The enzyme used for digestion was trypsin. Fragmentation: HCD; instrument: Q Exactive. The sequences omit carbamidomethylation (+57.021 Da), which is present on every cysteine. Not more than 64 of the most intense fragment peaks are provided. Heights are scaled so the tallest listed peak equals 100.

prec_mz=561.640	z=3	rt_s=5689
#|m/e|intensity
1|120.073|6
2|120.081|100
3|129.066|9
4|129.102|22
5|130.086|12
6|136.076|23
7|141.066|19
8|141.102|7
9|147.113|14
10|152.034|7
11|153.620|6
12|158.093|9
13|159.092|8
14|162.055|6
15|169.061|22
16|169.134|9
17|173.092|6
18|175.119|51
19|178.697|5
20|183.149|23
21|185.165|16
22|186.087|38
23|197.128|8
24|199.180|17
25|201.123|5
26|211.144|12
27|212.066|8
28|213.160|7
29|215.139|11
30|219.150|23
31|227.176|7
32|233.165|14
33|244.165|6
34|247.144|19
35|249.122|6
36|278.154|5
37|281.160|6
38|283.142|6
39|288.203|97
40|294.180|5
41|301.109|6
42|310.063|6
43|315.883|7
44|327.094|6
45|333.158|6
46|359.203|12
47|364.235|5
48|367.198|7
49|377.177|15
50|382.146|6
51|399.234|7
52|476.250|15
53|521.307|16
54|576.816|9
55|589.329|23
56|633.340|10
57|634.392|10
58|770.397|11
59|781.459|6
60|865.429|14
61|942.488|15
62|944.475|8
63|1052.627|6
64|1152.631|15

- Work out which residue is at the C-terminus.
  Arginine, symbol R.

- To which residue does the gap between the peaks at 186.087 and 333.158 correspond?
  Between the peaks lies a gap of 147.071, matching phenylalanine (F), for which the residue mass is 147.068.

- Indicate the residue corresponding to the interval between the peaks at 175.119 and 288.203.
  Gap 113.084: leucine or isoleucine (L/I), residue mass 113.084.

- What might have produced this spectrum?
  1. GQFVVPITAHMVDIR, 99%

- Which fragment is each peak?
  120.08 immonium F, 158.09 a2, 169.06 b2-NH3, 169.13 internal VP-CO, 173.09 internal TA, 175.12 y1, 183.15 internal PI-CO, 186.09 b2, 197.13 internal VP, 211.14 internal PI, 215.14 internal IT, 219.15 internal FV-CO, 247.14 internal FV, 288.20 y2, 333.16 b3, 576.82 y10^2+, 633.34 y5, 770.40 y6, 942.49 y8, 1152.63 y10